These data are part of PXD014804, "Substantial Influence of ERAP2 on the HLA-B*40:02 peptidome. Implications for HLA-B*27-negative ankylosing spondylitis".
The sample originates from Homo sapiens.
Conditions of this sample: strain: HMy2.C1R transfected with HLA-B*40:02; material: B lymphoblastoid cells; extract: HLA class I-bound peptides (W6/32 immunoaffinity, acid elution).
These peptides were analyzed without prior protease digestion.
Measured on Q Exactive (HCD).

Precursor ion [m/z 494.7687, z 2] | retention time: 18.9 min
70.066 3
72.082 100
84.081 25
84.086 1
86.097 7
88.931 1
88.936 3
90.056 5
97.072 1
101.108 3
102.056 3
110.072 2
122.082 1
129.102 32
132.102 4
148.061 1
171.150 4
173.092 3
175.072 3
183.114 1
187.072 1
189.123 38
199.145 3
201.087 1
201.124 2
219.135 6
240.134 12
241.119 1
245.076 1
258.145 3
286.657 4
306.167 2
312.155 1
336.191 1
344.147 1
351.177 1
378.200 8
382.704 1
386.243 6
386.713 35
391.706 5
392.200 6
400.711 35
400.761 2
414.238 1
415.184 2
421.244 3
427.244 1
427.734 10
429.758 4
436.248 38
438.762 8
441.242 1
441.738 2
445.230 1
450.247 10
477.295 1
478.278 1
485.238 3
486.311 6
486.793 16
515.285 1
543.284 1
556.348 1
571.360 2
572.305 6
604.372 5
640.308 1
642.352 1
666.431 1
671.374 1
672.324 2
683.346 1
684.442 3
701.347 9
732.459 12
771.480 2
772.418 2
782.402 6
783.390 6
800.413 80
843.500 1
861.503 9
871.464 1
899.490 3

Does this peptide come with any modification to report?
None to report.

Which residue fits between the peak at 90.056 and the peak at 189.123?
The spacing of 99.067 matches valine (V), whose residue mass is 99.068.

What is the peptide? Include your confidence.
* KEKADEVVA, probability 99%

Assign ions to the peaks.
72.082 V immonium; 84.081 K-NH3 immonium; 90.056 y1; 101.108 a1; 102.056 E immonium; 171.150 VV-CO internal; 187.072 AD internal; 189.123 y2; 199.145 VV internal; 240.134 b2-H2O; 241.119 b2-NH3; 245.076 DE internal; 258.145 b2; 286.657 b5²⁺; 344.147 DEV internal; 351.177 b6²⁺; 386.243 b3; 391.706 b7-H2O²⁺; 392.200 b7-NH3²⁺; 400.711 b7²⁺; 415.184 ADEV internal; 441.242 b8-H2O²⁺; 441.738 b8-NH3²⁺; 450.247 b8²⁺; 572.305 b5; 683.346 b6-H2O; 701.347 b6; 772.418 a7; 782.402 b7-H2O; 783.390 b7-NH3; 800.413 b7; 899.490 b8
Probably mixed in: KEKGKISSL (2+, m/z 495.30): 132.102 y1; 219.135 y2; 306.167 y3; 571.360 b5; 604.372 y6; 684.442 b6; 732.459 y7; 861.503 y8